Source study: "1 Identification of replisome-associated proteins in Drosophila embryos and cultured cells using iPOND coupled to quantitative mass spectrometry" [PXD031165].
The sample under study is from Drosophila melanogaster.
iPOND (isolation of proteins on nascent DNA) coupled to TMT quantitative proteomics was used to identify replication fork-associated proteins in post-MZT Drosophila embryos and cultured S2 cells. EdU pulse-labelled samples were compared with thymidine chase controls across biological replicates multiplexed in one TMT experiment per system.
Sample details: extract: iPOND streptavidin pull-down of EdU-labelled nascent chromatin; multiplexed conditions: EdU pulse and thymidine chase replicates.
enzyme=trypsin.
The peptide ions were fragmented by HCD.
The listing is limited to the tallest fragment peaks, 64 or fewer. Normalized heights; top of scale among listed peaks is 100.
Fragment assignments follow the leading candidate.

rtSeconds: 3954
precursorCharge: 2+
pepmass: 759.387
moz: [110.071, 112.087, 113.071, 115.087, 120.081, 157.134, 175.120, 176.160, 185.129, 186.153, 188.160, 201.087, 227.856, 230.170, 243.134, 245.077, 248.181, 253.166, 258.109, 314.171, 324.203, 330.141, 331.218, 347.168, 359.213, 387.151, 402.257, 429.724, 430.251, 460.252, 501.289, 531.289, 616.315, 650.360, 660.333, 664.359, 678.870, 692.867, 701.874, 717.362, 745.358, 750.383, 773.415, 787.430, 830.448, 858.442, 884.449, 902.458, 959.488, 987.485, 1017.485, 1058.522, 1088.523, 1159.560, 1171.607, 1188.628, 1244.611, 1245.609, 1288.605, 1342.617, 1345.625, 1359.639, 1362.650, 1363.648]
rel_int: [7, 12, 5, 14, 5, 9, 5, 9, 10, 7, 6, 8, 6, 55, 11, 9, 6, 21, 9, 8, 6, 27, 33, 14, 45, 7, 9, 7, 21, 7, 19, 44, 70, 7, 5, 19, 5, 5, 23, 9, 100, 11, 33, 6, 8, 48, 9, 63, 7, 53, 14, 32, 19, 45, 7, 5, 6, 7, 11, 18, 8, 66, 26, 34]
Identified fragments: 347.168: y3 +RGD, 460.252: y4 +L, 531.289: y5 +A, 660.333: y6 +E, 773.415: y7 +L, 902.458: y8 +E, 1017.485: y9 +D, 1088.523: y10 +A, 1159.560: y11 +A, 359.213: b1 +[TMT6plex]-E, 430.251: b2 +A, 501.289: b3 +A, 616.315: b4 +D, 745.358: b5 +E, 858.442: b6 +L, 987.485: b7 +E, 1058.522: b8 +A, 1171.607: b9 +L, 664.359: b10++ +R, 692.867: b11++ +G, 330.141: y3-NH3, 884.449: y8-H2O, 331.218: a1, 402.257: a2, 717.362: a5, 830.448: a6, 959.488: a7, 750.383: p-H2O++, 157.134: AL-CO internal, 185.129: AL internal, 201.087: EA internal, 243.134: EL internal, 245.077: DE internal, 258.109: AAD internal, 314.171: LEA internal, 387.151: AADE internal, 112.087: imm R-NH3, 230.170: cleaved tag
Plausible peptides:
1. [TMT6plex]-EAADELEALRGD	99%
Modified residues: a TMT 6/10/11-plex tag on the N-terminus | Formula: C60[13C]4H105N16[15N]O25 | Theoretical neutral mass: 1516.7572 Da | Share of listed intensity explained: 74% | Backbone bonds with an ion: 11 of 11 | Organism: Drosophila melanogaster | Neutral mass: 1516.759 Da | Order not fixed by the main ion series: none